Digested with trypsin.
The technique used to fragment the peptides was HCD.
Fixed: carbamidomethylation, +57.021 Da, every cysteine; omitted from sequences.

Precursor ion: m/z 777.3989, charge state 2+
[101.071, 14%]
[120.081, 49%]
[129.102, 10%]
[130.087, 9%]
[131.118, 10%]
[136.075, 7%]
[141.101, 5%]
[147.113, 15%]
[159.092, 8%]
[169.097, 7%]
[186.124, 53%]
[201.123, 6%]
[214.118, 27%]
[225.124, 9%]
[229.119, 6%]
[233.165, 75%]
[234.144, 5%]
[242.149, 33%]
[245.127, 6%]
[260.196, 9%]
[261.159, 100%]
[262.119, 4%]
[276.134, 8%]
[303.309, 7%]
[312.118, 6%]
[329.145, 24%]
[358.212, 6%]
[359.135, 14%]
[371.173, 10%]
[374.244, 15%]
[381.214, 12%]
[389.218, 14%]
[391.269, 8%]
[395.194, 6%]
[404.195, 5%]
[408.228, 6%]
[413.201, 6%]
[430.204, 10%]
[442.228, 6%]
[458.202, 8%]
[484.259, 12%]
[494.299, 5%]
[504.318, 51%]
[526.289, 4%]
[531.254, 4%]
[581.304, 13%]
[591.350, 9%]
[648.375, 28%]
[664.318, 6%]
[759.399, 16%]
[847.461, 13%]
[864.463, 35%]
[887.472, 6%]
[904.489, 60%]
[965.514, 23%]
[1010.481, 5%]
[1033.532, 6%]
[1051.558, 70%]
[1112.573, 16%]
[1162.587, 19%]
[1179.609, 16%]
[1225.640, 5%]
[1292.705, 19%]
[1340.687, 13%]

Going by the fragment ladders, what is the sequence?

Neutral precursor mass: 1552.783 Da, from m/z 777.3989 at charge 2+.

y ladder from the C-terminus, baseline water + proton = 19.018:
y1 147.113: +128.095 = K
y2 234.144: +87.031 = S
y3 381.214: +147.070 = F
y4 494.299: +113.085 = L/I
y? 864.463: +370.164 = residues not identified by this step
y? 965.514: +101.051 = T
y? 1112.573: +147.059 = F
y? 1340.687: +228.114 = a mass that would fit D + L/I, or E + V
From the final y ion to the full peptide (MH+): 213.10 = a mass that would fit G + R, or N + V

b series, reading in from the N-terminus, initial value a proton (1.007):
b2 214.118: +213.111 = a mass that would fit G + R, or N + V
b3 329.145: +115.027 = D
b4 442.228: +113.083 = L/I

What the steps support is {213.111}DLFT{370.164}LFSK; they leave the rest open. I and L are not distinguished.

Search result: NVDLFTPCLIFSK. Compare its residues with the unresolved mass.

- NV: calculated 213.111, observed 213.111
- PC[Carbamidomethyl]L: calculated 370.167, observed 370.164
Calculated mass 1552.796 Da; observed 1552.783 Da.

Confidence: 90%
What each peak is: imm(F) at 120.08 | y_1-H2O at 129.10 | y_1-NH3 at 130.09 | y_1 at 147.11 | a_2 at 186.12 | b_2 at 214.12 | y_2 at 234.14 | b_3-NH3 at 312.12 | b_3 at 329.15 | PCL internal at 371.17 | LIF internal at 374.24 | y_3 at 381.21 | b_4 at 442.23 | PCLI internal at 484.26 | y_4 at 494.30 | y_7 at 864.46 | y_8 at 965.51 | y_9 at 1112.57 | y_11 at 1340.69